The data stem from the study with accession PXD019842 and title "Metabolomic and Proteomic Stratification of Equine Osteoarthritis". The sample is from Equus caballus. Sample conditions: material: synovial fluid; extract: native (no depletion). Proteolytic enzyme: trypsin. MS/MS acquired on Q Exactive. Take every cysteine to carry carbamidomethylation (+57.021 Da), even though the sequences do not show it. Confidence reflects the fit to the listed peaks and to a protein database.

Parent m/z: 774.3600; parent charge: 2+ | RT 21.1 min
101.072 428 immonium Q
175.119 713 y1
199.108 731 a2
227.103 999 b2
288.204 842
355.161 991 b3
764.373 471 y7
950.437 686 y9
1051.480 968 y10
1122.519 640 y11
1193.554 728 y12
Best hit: PEQAATGECTATVGR (very high, 99%)
Mods: only the fixed ones; Monoisotopic mass: 1546.7046 Da; Precursor error: +0.6 ppm; Explained intensity: 90%; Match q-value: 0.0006; Source protein: Thiol proteinase inhibitor (KNG1, A0A5F5PUE2); Protein's organism: Equus caballus; Termini: one end was not made by the enzyme; Order taken from the database: P1-E2, G7-E8, C9-G14